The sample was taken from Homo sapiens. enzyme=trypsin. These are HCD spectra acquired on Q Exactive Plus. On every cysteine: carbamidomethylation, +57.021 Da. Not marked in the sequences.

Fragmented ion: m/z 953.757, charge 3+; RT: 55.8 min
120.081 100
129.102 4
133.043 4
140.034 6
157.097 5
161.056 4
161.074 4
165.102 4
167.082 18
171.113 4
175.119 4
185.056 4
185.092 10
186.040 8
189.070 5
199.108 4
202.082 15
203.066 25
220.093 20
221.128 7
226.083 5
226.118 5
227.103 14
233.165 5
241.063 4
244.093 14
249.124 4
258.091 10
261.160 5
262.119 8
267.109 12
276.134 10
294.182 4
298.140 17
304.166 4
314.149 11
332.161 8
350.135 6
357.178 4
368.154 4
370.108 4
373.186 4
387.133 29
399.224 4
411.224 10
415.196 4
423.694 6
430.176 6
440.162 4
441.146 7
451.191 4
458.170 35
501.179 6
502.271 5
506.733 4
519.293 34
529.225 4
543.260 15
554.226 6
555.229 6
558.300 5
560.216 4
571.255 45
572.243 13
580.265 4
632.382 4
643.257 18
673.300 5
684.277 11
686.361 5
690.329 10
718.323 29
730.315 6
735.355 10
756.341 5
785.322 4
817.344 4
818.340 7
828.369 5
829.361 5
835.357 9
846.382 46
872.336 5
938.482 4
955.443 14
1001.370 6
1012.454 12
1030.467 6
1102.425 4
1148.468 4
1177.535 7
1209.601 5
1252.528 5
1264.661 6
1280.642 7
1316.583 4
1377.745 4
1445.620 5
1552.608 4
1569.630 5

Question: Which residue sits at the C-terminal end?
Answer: Serine (S).

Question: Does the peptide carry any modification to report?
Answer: Negative.

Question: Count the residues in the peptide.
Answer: Residues: 25.

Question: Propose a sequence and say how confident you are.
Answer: CPEALFQPSFLGMESCGIHETTFNS - almost certain, 99%

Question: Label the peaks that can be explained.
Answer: immonium F 120.081, a1+ 133.043, internal-PS-CO 157.097, internal-GM-CO 161.074, internal-PS-H2O 167.082, internal-LG 171.113, internal-PS 185.092, internal-GM 189.070, internal-PE-CO 199.108, y2-H2O+ 202.082, y2-NH3+ 203.066, y2+ 220.093, internal-TF-CO 221.128, internal-QP 226.118, internal-PE 227.103, internal-LF-CO 233.165, internal-TF 249.124, b2+ 258.091, internal-LF 261.160, internal-FN 262.119, internal-HE 267.109, internal-FQ 276.134, internal-PEA 298.140, internal-PSF-H2O 314.149, internal-PSF 332.161, y3-NH3+ 350.135, internal-HET 368.154, internal-FQP 373.186, b3+ 387.133, internal-PEAL 411.224, a4+ 430.176, b4-H2O+ 440.162, b4+ 458.170, a5+ 543.260, b5+ 571.255, a6+ 690.329, b6+ 718.323, y14++ 785.322, y7-H2O+ 817.344, y7-NH3+ 818.340, b7-H2O+ 828.369, b7-NH3+ 829.361, y7+ 835.357, b7+ 846.382, b9-H2O+ 1012.454, b9+ 1030.467, y10-NH3+ 1148.468, b10+ 1177.535, y11+ 1252.528, y14-NH3+ 1552.608, y14+ 1569.630

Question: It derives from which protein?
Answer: Actin, cytoplasmic 2 (ACTG1, P63261), residues 257 to 281 (not unique: other genes encoding it, 1).

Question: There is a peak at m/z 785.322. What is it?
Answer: m/z 785.322 is due to y14++, that is, the last 14 residues (GMESCGIHETTFNS), charge 2+.

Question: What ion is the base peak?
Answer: m/z: 120.081 | Ion: immonium F | Description: the immonium ion of phenylalanine

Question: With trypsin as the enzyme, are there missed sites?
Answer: Missed sites: 0.